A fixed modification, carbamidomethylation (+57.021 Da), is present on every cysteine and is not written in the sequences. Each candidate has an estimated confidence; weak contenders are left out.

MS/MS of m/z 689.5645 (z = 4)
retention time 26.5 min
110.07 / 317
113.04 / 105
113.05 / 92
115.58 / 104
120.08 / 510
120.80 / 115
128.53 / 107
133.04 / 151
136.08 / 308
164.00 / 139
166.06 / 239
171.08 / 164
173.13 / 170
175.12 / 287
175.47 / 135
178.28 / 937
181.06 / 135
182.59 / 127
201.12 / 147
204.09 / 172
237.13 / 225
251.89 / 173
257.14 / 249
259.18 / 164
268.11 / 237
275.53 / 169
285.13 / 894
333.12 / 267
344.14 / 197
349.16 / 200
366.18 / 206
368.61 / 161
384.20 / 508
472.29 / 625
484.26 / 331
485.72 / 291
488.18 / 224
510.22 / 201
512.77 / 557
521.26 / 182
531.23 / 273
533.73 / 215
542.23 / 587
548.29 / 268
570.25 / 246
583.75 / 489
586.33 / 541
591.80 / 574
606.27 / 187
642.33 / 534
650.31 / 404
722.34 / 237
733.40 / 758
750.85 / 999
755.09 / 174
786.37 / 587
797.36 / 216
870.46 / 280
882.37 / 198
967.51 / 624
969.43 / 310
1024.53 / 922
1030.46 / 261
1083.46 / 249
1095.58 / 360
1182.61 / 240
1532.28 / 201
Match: FHVHEFGDNTAGCTSAGPHFNPLSR - firm, 99%
Elemental formula: C120H171N37O37S
Monoisotopic mass: 2754.2357 Da
Bonds covered: 20 of 24
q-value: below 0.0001
From protein: Superoxide dismutase [Cu-Zn] (SOD1, P00441)
Residues: 46-70
Protein's organism: Homo sapiens
Measured neutral mass: 2754.229 Da
Peptide ends: one end was not made by the enzyme
Identified fragments:
y14^2	750.85
y9	1024.53
b2	285.13
y6	733.40
y4	472.29
y8	967.51
b9^2	542.23
y15^2	786.37
y11^2	591.80
y9^2	512.77
y5	586.33
y12^2	642.33
F immonium	120.08
b3	384.20
b10-H2O^2	583.75
b5	650.31
y10	1095.58
y8^2	484.26
H immonium	110.07
b8	969.43
y1	175.12
y7	870.46
y10^2	548.29
a2	257.14
b9	1083.46
y11	1182.61
y13^2	722.34
internal HV	237.13
b6	797.36
internal VHE	366.18
b4	521.26
internal LS-CO	173.13
C(cam) immonium	133.04
internal LS	201.12

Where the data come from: The specimen is from Homo sapiens. Recorded for this sample: material: conditioned medium; strain: leader subpopulation. The proteins underwent trypsin digestion. Instrument used: Thermo Orbitrap Fusion Lumos Tribrid. Fragmentation used: HCD.